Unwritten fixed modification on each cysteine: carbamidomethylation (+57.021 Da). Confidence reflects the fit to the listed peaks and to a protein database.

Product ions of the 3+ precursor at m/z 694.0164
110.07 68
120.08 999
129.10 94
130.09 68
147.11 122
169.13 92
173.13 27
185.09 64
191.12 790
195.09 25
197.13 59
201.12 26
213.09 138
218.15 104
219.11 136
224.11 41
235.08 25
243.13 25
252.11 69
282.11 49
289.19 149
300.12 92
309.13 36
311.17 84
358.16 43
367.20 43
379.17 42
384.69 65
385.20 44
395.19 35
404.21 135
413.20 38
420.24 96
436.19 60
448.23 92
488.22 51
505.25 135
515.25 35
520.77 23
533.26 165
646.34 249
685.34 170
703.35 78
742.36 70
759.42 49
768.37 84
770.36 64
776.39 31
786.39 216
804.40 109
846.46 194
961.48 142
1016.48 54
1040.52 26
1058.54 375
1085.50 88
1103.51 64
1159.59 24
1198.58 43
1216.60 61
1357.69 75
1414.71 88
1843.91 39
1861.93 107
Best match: AFPVNHGPTTPDSLLEDAAK (0.99)
Modifications: none; Monoisotopic mass: 2079.0273 Da; Precursor mass error: +0.0 ppm; Share of listed intensity explained: 77%; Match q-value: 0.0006; Order taken from the database: A1-F2, P3-N5, P8-T9
Assignments:
110.07 68 immonium H
120.08 999 immonium F
129.10 94 y1-H2O
130.09 68 y1-NH3
147.11 122 y1
169.13 92 int(PV-CO)
173.13 27 ?
185.09 64 int(PD-CO)
191.12 790 a2
195.09 25 int(HG)
197.13 59 int(PV)
201.12 26 y2-NH3
213.09 138 int(PD)
218.15 104 y2
219.11 136 b2
224.11 41 int(NH-CO)
235.08 25 ?
243.13 25 int(LE)
252.11 69 int(NH)
282.11 49 int(PDS-H2O)
289.19 149 y3
300.12 92 int(PDS)
309.13 36 int(NHG)
311.17 84 int(PVN)
358.16 43 int(LED)
367.20 43 ?
379.17 42 ?
384.69 65 ?
385.20 44 ?
395.19 35 ?
404.21 135 y4
413.20 38 int(PDSL)
420.24 96 ?
436.19 60 ?
448.23 92 int(PVNH)
488.22 51 ?
505.25 135 int(PVNHG)
515.25 35 y5-H2O
520.77 23 y10-H2O++
533.26 165 y5
646.34 249 y6
685.34 170 ?
703.35 78 ?
742.36 70 ?
759.42 49 y7
768.37 84 ?
770.36 64 ?
776.39 31 y15++
786.39 216 ?
804.40 109 ?
846.46 194 y8
961.48 142 y9
1016.48 54 ?
1040.52 26 y10-H2O
1058.54 375 y10
1085.50 88 ?
1103.51 64 ?
1159.59 24 y11
1198.58 43 ?
1216.60 61 ?
1357.69 75 y13
1414.71 88 y14
1843.91 39 y18-H2O
1861.93 107 y18

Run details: Species listed for the study: Spodoptera frugiperda and Trichoplusia ni. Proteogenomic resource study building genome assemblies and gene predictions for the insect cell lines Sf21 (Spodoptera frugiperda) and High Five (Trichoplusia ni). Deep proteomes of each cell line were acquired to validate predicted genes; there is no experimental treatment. Conditions of this sample: strain: Sf21; material: cells; extract: tryptic peptides, high pH reversed-phase prefractionated; method: MaxQuant Andromeda peak list, HCD FTMS. The enzyme used for digestion was trypsin. Note that fragments of known charge are reported as if singly charged.